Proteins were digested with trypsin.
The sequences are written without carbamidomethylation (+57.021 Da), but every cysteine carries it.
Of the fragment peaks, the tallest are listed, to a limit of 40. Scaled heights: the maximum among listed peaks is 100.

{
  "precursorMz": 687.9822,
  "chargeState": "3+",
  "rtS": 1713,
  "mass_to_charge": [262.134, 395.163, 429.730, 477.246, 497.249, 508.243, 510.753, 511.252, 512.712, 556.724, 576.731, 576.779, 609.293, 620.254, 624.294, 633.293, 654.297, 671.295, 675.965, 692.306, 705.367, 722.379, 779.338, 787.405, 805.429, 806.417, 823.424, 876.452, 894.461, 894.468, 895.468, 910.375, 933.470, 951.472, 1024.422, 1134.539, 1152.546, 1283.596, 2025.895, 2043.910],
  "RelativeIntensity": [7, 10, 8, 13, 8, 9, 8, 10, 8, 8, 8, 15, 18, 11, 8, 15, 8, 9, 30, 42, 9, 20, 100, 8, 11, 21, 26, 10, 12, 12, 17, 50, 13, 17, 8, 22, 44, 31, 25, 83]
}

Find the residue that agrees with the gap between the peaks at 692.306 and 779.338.
Subtraction gives 87.032, which matches the residue mass of serine (S) (87.032).

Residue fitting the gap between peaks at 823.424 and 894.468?
The two peaks differ by 71.044; this matches alanine (A), residue mass 71.037.

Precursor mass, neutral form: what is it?
Subtract 1.00728 from the m/z and multiply the result by 3: 2060.925 Da.

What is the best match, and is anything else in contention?
EQHITITAGSNMSDSDIDK
Reliability: 99%

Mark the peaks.
779.34 y7
910.38 y8
1152.55 b11
692.31 y6
1283.60 b12
823.42 b7
1134.54 b11-H2O
722.38 b6
609.29 b5
951.47 b9
633.29 b12-H2O^2
576.78 b11^2
933.47 b9-H2O
894.47 b8
620.25 y12^2
805.43 b7-H2O
511.25 b10-NH3^2
395.16 b3
876.45 b8-H2O
508.24 b4
512.71 y9^2
1024.42 y9
510.75 b10-H2O^2
262.13 y2

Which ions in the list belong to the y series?
y2, y6, y7, y8, y9 and y12.

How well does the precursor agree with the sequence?
Compared with the calculated m/z (687.9846), the error amounts to -3.5 ppm.

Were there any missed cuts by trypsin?
Count: 0.